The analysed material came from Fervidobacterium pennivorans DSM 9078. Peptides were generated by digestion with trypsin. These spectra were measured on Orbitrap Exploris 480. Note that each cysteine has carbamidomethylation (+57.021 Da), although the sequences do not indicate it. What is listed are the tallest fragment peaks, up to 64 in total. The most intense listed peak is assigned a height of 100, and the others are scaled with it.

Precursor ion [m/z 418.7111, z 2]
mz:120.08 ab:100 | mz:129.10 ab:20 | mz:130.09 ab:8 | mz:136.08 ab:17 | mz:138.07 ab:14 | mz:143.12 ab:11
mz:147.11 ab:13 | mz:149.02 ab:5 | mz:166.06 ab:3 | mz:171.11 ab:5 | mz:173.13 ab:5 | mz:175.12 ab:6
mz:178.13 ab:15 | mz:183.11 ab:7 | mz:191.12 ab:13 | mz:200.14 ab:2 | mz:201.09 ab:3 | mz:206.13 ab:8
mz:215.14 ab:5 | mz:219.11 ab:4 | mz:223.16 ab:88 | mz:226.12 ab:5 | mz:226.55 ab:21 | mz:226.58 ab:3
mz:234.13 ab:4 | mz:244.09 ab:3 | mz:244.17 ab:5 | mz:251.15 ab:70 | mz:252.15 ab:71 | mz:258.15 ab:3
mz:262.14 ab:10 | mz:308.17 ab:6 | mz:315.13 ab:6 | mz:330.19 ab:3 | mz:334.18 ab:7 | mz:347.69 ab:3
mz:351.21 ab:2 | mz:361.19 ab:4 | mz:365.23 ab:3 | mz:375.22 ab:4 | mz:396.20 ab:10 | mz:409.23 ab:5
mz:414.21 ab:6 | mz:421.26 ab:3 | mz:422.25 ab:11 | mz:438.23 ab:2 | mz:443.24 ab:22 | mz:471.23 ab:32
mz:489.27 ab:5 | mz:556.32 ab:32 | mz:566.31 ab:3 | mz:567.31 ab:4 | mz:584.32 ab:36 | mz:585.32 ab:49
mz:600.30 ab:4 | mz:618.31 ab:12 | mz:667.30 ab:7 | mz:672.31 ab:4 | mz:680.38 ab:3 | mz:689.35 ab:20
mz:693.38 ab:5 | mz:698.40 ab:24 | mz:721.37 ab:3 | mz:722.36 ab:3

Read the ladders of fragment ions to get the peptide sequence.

The precursor has m/z 418.7111 and charge 2+, which gives a neutral mass of 835.408 Da.

y ions: C-terminus first, starting mass water plus a proton (19.018):
y1 147.11: +128.09 = K
y2 262.14: +115.03 = D
y3 375.22: +113.08 = L/I
y4 489.27: +114.05 = N
y5 618.31: +129.04 = E
y6 689.35: +71.04 = A
Mass difference, last y ion to MH+: 147.06 = F

The assignment is FAENLDK, and calculation gives its mass as 835.408 Da. The mass differences alone cannot distinguish L from I.

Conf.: 99%
Peaks accounted for: 120.08 F immonium, 129.10 y1-H2O, 130.09 y1-NH3, 147.11 y1, 191.12 a2, 219.11 b2, 262.14 y2, 315.13 internal-AEN, 375.22 y3, 489.27 y4, 600.30 y5-H2O, 618.31 y5, 672.31 b6-H2O, 689.35 y6